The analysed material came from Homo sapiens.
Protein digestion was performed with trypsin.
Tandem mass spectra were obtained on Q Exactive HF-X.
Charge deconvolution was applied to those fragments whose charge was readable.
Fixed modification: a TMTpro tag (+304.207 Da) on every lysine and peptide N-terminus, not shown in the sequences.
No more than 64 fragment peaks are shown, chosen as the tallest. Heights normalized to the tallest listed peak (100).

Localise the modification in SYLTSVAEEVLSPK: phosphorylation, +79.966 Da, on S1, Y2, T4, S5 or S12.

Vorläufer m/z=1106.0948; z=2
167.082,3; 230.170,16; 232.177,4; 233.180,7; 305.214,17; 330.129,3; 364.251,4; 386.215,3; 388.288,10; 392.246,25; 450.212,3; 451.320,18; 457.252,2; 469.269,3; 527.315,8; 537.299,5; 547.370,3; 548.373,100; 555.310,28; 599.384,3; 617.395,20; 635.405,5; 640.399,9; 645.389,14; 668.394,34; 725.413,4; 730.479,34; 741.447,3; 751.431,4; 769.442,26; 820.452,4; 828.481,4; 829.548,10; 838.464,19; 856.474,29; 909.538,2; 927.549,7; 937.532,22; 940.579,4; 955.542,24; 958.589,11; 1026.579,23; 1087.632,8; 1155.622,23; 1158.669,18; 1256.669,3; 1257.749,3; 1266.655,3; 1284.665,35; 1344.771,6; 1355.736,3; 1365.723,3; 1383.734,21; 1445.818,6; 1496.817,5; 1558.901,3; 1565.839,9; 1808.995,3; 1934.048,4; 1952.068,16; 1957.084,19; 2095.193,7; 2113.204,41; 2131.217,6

For b(5)+ at 856.474, b(6)+ at 955.542 and b(9)+ at 1284.665, S12 gives a match and placement on S5 gives none. What is seen for b(4)+ at 769.442, b(5)+ at 856.474 and b(9)+ at 1284.665 fits S12 and does not fit T4. ion(s): b(3)+ at 668.394, b(5)+ at 856.474 and b(9)+ at 1284.665 | fits: S12 | does not fit: Y2. The peptide is SYLTSVAEEVLS[+79.9663]PK; the site is S12.

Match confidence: high
Fragment assignments: cleaved tag at 305.21; int AEE at 330.13; a(1)+ at 364.25; b(1)+ at 392.25; y(1)+ at 451.32; a(2)+ at 527.32; b(2)-H2O+ at 537.30; y(2)+ at 548.37; b(2)+ at 555.31; y(3)-H3PO4+ at 617.40; a(3)+ at 640.40; b(3)+ at 668.39; y(4)-H3PO4+ at 730.48; a(4)+ at 741.45; b(4)-H2O+ at 751.43; b(4)+ at 769.44; a(5)+ at 828.48; y(5)-H3PO4+ at 829.55; b(5)-H2O+ at 838.46; b(5)+ at 856.47; a(6)+ at 927.55; b(6)-H2O+ at 937.53; b(6)+ at 955.54; y(6)-H3PO4+ at 958.59; b(7)+ at 1026.58; y(7)-H3PO4+ at 1087.63; b(8)+ at 1155.62; y(8)-H3PO4+ at 1158.67; a(9)+ at 1256.67; y(9)-H3PO4+ at 1257.75; b(9)-H2O+ at 1266.66; b(9)+ at 1284.67; y(10)-H3PO4+ at 1344.77; a(10)+ at 1355.74; b(10)-H2O+ at 1365.72; b(10)+ at 1383.73; y(11)-H3PO4+ at 1445.82; b(11)+ at 1496.82; y(12)-H3PO4+ at 1558.90; b(12)-H3PO4+ at 1565.84